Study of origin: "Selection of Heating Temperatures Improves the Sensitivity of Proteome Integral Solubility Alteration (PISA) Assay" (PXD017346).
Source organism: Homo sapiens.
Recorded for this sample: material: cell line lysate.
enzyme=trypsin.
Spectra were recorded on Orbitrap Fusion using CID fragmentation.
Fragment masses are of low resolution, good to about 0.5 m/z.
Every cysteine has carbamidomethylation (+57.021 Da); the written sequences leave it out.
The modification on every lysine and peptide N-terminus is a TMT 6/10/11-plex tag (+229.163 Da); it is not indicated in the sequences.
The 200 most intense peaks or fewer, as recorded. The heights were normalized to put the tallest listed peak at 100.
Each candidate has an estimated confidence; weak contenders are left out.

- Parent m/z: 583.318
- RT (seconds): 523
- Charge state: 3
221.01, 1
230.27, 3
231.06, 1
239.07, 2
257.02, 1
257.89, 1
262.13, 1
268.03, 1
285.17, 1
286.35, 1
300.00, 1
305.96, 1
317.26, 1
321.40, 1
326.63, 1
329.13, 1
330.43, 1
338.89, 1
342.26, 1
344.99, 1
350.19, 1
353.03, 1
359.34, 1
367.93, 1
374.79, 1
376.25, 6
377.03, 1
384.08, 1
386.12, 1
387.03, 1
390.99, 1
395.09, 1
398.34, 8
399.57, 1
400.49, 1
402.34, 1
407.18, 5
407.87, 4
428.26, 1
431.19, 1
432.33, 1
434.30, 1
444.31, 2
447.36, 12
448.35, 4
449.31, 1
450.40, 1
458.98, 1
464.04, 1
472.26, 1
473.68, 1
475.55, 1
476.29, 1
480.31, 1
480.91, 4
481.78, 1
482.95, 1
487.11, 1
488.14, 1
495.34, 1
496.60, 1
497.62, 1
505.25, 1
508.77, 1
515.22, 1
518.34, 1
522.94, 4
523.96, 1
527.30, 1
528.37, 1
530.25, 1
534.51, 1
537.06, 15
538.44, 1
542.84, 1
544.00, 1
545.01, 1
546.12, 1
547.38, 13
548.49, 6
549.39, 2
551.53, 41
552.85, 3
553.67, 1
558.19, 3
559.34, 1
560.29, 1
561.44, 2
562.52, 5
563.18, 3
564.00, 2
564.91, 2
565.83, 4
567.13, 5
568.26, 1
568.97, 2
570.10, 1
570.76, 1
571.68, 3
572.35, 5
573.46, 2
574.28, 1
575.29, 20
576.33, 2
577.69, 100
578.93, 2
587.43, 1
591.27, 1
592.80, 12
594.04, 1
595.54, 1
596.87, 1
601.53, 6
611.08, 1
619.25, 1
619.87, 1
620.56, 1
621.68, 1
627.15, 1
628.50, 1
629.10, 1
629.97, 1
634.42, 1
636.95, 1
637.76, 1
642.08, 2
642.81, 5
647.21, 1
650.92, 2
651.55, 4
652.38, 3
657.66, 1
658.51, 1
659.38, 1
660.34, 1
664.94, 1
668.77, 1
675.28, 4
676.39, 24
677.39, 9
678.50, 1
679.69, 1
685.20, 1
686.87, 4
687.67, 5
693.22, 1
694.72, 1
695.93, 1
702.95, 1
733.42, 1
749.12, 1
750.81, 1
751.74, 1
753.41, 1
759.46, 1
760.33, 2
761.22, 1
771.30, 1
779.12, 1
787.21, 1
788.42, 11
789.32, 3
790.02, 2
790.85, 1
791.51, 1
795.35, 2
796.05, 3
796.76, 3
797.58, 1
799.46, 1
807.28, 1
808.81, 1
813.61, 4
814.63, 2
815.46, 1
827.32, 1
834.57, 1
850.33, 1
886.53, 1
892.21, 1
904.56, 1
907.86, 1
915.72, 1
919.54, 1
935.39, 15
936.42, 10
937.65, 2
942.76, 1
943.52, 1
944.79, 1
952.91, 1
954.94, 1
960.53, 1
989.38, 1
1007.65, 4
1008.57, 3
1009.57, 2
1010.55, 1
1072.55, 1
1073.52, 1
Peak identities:
376.25 y1
398.34 y5-18^2
407.18 y5^2
447.36 y2
448.35 y2 M+1
480.91 y6^2
537.06 b7^2 or y7^2
547.38 b3
548.49 b3 M+1
575.29 y3
576.33 y3 M+1
577.69 precursor-18^3
592.80 y8-17^2 or y8-18^2
601.53 y8^2
675.28 b4
676.39 y4
677.39 y4 M+1
686.87 b10^2
788.42 b5
789.32 b5 M+1
935.39 b6
936.42 b6 M+1
Proposed peptides:
#1 DSDQIFHTQAK (99%)
Calculated mass: 1746.9306 Da | Matched intensity: 55% | Bonds covered: 8 of 10 | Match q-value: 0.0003 | Protein: Probable ATP-dependent RNA helicase DHX34 (DHX34, Q14147) | Location: 824-834 | Protein's organism: Homo sapiens | Order taken from the database: D1-D3